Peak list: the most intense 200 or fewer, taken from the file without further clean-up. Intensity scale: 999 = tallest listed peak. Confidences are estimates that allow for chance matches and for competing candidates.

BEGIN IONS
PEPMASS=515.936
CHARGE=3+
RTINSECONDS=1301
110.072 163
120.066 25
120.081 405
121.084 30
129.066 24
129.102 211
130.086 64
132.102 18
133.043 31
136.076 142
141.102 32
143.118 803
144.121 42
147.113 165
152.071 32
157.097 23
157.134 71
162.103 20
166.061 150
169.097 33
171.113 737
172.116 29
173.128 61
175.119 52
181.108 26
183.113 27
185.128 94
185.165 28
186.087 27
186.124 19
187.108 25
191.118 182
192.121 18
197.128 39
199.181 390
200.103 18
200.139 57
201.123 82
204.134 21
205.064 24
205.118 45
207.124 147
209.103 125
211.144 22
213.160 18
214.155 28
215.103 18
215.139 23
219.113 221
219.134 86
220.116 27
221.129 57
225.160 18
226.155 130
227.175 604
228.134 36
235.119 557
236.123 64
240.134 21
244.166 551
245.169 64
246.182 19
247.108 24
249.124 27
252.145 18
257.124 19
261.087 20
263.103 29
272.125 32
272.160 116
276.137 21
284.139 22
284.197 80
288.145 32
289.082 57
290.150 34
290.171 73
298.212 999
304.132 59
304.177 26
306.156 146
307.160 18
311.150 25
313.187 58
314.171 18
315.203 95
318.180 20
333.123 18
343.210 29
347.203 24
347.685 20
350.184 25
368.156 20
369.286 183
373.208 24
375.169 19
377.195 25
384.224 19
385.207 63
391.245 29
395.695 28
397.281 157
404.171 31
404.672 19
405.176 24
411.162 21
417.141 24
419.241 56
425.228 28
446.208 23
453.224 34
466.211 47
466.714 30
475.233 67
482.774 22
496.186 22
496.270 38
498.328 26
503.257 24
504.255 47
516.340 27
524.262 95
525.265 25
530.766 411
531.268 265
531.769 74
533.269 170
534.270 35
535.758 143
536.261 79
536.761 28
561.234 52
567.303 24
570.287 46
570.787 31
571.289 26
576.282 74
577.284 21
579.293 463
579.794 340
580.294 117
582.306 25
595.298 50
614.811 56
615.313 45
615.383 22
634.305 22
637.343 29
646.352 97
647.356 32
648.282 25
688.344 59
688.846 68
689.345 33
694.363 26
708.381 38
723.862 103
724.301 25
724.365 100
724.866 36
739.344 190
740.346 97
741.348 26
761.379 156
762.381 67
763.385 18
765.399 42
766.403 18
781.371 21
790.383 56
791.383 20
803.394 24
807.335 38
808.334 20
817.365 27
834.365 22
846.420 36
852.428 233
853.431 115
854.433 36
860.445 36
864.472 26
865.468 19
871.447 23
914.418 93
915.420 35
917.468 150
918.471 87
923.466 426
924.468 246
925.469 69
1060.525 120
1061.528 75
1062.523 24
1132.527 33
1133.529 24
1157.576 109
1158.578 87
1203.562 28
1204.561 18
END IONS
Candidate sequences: {"VAFAPHAIYTC[+57.0215]APK": 0.99}
Formula: C72H108N18O18S
Monoisotopic mass: 1544.7810 Da
Bond coverage: 13 of 13
Organism: Thermoclostridium stercorarium
Order taken from the database: none
Ions assigned:
m/z 110.072: imm(H)
m/z 120.081: imm(F)
m/z 121.084: imm(F) M+1
m/z 129.102: y1-H2O
m/z 130.086: y1-NH3
m/z 133.043: imm(C(cam))
m/z 136.076: imm(Y)
m/z 141.102: internal-AP-CO
m/z 143.118: a2
m/z 144.121: a2 M+1
m/z 147.113: y1
m/z 157.134: internal-AI-CO
m/z 169.097: internal-AP
m/z 171.113: b2
m/z 172.116: b2 M+1
m/z 181.108: internal-HA-CO
m/z 185.128: internal-AI
m/z 191.118: internal-AF-CO
m/z 192.121: internal-AF-CO M+1
m/z 207.124: internal-PH-CO
m/z 209.103: internal-HA
m/z 219.113: internal-AF
m/z 220.116: internal-AF M+1
m/z 226.155: y2-H2O
m/z 235.119: internal-PH
m/z 236.123: internal-PH M+1
m/z 244.166: y2
m/z 245.169: y2 M+1
m/z 290.150: internal-AFA
m/z 306.156: internal-APH
m/z 307.160: internal-APH M+1
m/z 315.203: y3
m/z 318.180: b3
m/z 333.123: internal-TC[+57.0215]A
m/z 347.685: b7++
m/z 377.195: internal-APHA
m/z 419.241: internal-PHAI
m/z 453.224: internal-FAPH
m/z 475.233: y4
m/z 496.186: internal-YTC[+57.0215]A
m/z 530.766: y9++
m/z 531.268: y9++ M+1
m/z 531.769: y9++ M+2
m/z 570.287: y10-H2O++
m/z 570.787: y10-H2O++ M+1
m/z 571.289: y10-H2O++ M+2
m/z 576.282: y5
m/z 577.284: y5 M+1
m/z 579.293: y10++
m/z 579.794: y10++ M+1
m/z 580.294: y10++ M+2
m/z 582.306: internal-PHAIY
m/z 614.811: y11++
m/z 615.313: y11++ M+1
m/z 688.344: y12++
m/z 688.846: y12++ M+1
m/z 689.345: y12++ M+2
m/z 694.363: b7
m/z 723.862: y13++
m/z 724.365: y13++ M+1
m/z 724.866: y13++ M+2
m/z 739.344: y6
m/z 740.346: y6 M+1
m/z 741.348: y6 M+2
m/z 852.428: y7
m/z 853.431: y7 M+1
m/z 854.433: y7 M+2
m/z 923.466: y8
m/z 924.468: y8 M+1
m/z 925.469: y8 M+2
m/z 1060.525: y9
m/z 1061.528: y9 M+1
m/z 1062.523: y9 M+2
m/z 1157.576: y10
m/z 1158.578: y10 M+1

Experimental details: The sample: organism: SEM1b microbial consortium (Ruminiclostridium thermocellum, Coprothermobacter proteolyticus, Methanothermobacter thermautotrophicus and others); material: cells from culture; medium: spruce cellulose medium; time: 38 h. The peptides come from proteins digested with trypsin. The fragmentation method was HCD, and the measurements were made on Q Exactive.